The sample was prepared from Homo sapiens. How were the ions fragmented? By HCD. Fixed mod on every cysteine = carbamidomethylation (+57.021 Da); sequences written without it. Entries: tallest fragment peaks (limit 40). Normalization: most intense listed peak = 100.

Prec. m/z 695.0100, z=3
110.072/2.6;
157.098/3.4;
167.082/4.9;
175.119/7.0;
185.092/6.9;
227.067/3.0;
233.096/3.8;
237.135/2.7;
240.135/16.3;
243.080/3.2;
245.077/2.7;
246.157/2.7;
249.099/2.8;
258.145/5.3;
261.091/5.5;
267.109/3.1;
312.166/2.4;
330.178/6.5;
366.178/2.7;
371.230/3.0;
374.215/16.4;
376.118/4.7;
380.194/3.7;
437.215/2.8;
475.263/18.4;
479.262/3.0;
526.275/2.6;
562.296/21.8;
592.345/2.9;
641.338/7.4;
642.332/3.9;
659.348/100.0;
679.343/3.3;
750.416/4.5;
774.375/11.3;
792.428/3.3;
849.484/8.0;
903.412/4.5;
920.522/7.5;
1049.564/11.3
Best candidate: GSILLEHVAEMEDPSTGAAR
Estimated probability: 99%
Mods: none | Monoisotopic mass: 2082.0052 Da | Precursor mass error: +1.4 ppm | Matched intensity: 94% | Source protein: Hexokinase-3 (HK3, P52790) | Protein positions: 345-364 | Measured neutral mass: 2082.008 Da
Assignments:
110.072/2.6 <imm(H)>;
157.098/3.4 <int(PS-CO)>;
167.082/4.9 <int(PS-H2O)>;
175.119/7.0 <y1>;
185.092/6.9 <int(PS)>;
227.067/3.0 <int(ED-H2O)>;
233.096/3.8 <int(EM-CO)>;
237.135/2.7 <int(HV)>;
240.135/16.3 <b3-H2O>;
243.080/3.2 <int(EM-H2O)>;
245.077/2.7 <int(ED)>;
246.157/2.7 <y2>;
249.099/2.8 <int(EH-H2O)>;
258.145/5.3 <b3>;
261.091/5.5 <int(EM)>;
267.109/3.1 <int(EH)>;
312.166/2.4 <unknown>;
330.178/6.5 <y7++>;
366.178/2.7 <int(EHV)>;
371.230/3.0 <b4>;
374.215/16.4 <y4>;
376.118/4.7 <int(MED)>;
380.194/3.7 <int(LEH)>;
437.215/2.8 <int(EHVA)>;
475.263/18.4 <y5>;
479.262/3.0 <int(LEHV)>;
526.275/2.6 <unknown>;
562.296/21.8 <y6>;
592.345/2.9 <unknown>;
641.338/7.4 <y7-H2O>;
642.332/3.9 <unknown>;
659.348/100.0 <y7>;
679.343/3.3 <unknown>;
750.416/4.5 <b7>;
774.375/11.3 <y8>;
792.428/3.3 <unknown>;
849.484/8.0 <b8>;
903.412/4.5 <y9>;
920.522/7.5 <b9>;
1049.564/11.3 <b10>